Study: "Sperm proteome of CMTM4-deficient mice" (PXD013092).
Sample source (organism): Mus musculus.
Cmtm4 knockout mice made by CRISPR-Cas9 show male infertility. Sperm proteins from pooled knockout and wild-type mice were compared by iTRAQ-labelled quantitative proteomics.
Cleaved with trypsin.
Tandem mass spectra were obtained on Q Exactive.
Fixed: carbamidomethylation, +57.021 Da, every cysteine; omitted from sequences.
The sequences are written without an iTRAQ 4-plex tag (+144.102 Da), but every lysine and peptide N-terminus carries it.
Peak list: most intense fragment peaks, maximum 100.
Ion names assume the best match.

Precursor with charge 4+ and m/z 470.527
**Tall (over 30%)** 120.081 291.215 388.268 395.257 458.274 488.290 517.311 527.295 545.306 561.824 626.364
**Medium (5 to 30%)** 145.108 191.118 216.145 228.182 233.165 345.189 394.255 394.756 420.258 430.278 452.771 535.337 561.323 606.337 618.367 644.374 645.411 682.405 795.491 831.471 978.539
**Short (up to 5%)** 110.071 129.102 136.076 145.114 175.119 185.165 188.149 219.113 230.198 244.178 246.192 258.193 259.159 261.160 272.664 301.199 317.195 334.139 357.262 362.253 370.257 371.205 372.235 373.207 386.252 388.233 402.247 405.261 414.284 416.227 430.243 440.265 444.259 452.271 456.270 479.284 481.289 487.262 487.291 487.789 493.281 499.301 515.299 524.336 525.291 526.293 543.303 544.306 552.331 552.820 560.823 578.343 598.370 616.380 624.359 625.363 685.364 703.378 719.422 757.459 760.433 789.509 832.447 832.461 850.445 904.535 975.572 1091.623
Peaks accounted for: 291.215 y1 +K, 420.258 y2 +E, 517.311 y3 +P, 259.159 y3(2+), 789.509 y4 +K, 395.257 y4(2+), 452.771 y5(2+) +D, 488.290 y6(2+) +A, 561.824 y7(2+) +F, 618.367 y8(2+) +I, 216.145 b1 +A, 345.189 b2 +E, 458.274 b3 +L, 545.306 b4 +S, 644.374 b5 +V, 757.459 b6 +I, 904.535 b7 +F, 975.572 b8 +A, 402.247 y2-18, 499.301 y3-18, 386.252 y4-18(2+), 444.259 y5-17(2+), 479.284 y6-18(2+), 552.820 y7-18(2+), 440.265 b3-18, 527.295 b4-18, 626.364 b5-18, 188.149 a1, 317.195 a2, 430.278 a3, 616.380 a5, 191.118 int(FA-28), 219.113 int(FA), 233.165 int(IF-28), 261.160 int(IF), 334.139 int(FAD), 370.257 int(KP), 388.233 int(DK), 606.337 int(FADK), 120.081 immonium F, 145.108 cleaved tag
Match: AELSVIFADKPEK (confident)
Intensity explained: 76%; Source protein: Long-chain-fatty-acid--CoA ligase 1 (Acsl1, P41216); Position in protein: 194-206; Protein's organism: Mus musculus; Observed mass: 1878.079 Da; Order taken from the database: none